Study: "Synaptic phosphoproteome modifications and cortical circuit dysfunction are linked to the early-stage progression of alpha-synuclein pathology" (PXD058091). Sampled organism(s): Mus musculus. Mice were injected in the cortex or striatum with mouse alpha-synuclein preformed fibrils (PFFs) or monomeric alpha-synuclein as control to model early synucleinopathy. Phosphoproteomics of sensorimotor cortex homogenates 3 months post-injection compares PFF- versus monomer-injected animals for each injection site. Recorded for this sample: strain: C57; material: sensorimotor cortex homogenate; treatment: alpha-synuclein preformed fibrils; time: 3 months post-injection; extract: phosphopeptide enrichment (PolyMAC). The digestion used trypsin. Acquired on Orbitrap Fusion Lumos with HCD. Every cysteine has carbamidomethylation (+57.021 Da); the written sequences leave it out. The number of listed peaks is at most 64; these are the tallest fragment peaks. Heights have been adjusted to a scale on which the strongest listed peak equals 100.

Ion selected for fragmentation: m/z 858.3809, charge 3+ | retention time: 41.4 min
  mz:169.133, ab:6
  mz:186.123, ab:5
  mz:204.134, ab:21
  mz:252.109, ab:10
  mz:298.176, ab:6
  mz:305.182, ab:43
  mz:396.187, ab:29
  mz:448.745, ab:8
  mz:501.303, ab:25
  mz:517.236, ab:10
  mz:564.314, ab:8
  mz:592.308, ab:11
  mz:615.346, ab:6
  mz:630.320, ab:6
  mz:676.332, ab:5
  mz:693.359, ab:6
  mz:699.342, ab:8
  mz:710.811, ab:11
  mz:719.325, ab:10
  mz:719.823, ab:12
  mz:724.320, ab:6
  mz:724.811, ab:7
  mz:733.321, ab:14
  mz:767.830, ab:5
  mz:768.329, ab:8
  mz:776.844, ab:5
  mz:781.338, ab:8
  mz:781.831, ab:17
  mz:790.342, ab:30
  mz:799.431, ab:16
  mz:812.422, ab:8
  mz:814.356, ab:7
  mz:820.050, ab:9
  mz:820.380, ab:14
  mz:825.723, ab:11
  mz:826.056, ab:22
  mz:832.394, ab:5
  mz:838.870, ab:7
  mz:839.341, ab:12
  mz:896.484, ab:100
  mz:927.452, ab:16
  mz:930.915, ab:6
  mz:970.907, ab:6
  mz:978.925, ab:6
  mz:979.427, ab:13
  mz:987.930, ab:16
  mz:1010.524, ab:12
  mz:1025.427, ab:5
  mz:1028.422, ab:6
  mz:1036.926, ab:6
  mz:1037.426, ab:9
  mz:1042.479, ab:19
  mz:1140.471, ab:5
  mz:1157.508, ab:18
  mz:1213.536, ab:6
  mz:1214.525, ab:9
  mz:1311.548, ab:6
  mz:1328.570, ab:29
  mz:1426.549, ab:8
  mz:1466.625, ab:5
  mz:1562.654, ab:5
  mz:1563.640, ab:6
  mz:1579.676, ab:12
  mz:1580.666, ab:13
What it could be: {"DGSTRLS(+79.97)LDDDGNHNPPSNPVTGK": "90%", "DGS(+79.97)TRLSLDDDGNHNPPSNPVTGK": "5%"}
The fragments leave the site open.
PTMs: phosphorylation on S7
Error: +0.7 ppm
Intensity explained: 70%
Backbone bonds with an ion: 11 of 23
Neutral mass: 2572.121 Da
Residues the ladder does not order: D1-R5, S7-D9, D10-N13, P17-S18, P20-V21, G23-K24
Fragment assignments (top candidate):
  mz:169.133, ab:6, annotation:none
  mz:186.123, ab:5, annotation:y2-H2O
  mz:204.134, ab:21, annotation:y2
  mz:252.109, ab:10, annotation:int. NH
  mz:298.176, ab:6, annotation:int. PVT
  mz:305.182, ab:43, annotation:y3
  mz:396.187, ab:29, annotation:int. NPPS
  mz:448.745, ab:8, annotation:y9++
  mz:501.303, ab:25, annotation:y5
  mz:517.236, ab:10, annotation:b5
  mz:564.314, ab:8, annotation:none
  mz:592.308, ab:11, annotation:int. PPSNPV
  mz:615.346, ab:6, annotation:y6
  mz:630.320, ab:6, annotation:b6
  mz:676.332, ab:5, annotation:none
  mz:693.359, ab:6, annotation:none
  mz:699.342, ab:8, annotation:b7-H3PO4
  mz:710.811, ab:11, annotation:none
  mz:719.325, ab:10, annotation:none
  mz:719.823, ab:12, annotation:none
  mz:724.320, ab:6, annotation:none
  mz:724.811, ab:7, annotation:none
  mz:733.321, ab:14, annotation:b14-H3PO4++
  mz:767.830, ab:5, annotation:none
  mz:768.329, ab:8, annotation:none
  mz:776.844, ab:5, annotation:none
  mz:781.338, ab:8, annotation:none
  mz:781.831, ab:17, annotation:none
  mz:790.342, ab:30, annotation:b15-H3PO4++
  mz:799.431, ab:16, annotation:y8
  mz:812.422, ab:8, annotation:b8-H3PO4
  mz:814.356, ab:7, annotation:none
  mz:820.050, ab:9, annotation:none
  mz:820.380, ab:14, annotation:none
  mz:825.723, ab:11, annotation:prec-H3PO4+++
  mz:826.056, ab:22, annotation:prec-H3PO4+++ M+1
  mz:832.394, ab:5, annotation:none
  mz:838.870, ab:7, annotation:b16-H3PO4++
  mz:839.341, ab:12, annotation:none
  mz:896.484, ab:100, annotation:y9
  mz:927.452, ab:16, annotation:b9-H3PO4
  mz:930.915, ab:6, annotation:b18-H3PO4++
  mz:970.907, ab:6, annotation:none
  mz:978.925, ab:6, annotation:none
  mz:979.427, ab:13, annotation:none
  mz:987.930, ab:16, annotation:b19-H3PO4++
  mz:1010.524, ab:12, annotation:y10
  mz:1025.427, ab:5, annotation:b9
  mz:1028.422, ab:6, annotation:none
  mz:1036.926, ab:6, annotation:b19++
  mz:1037.426, ab:9, annotation:b19++ M+1
  mz:1042.479, ab:19, annotation:b10-H3PO4
  mz:1140.471, ab:5, annotation:none
  mz:1157.508, ab:18, annotation:none
  mz:1213.536, ab:6, annotation:none
  mz:1214.525, ab:9, annotation:b12-H3PO4
  mz:1311.548, ab:6, annotation:none
  mz:1328.570, ab:29, annotation:b13-H3PO4
  mz:1426.549, ab:8, annotation:b13
  mz:1466.625, ab:5, annotation:none
  mz:1562.654, ab:5, annotation:none
  mz:1563.640, ab:6, annotation:none
  mz:1579.676, ab:12, annotation:b15-H3PO4
  mz:1580.666, ab:13, annotation:b15-H3PO4 M+1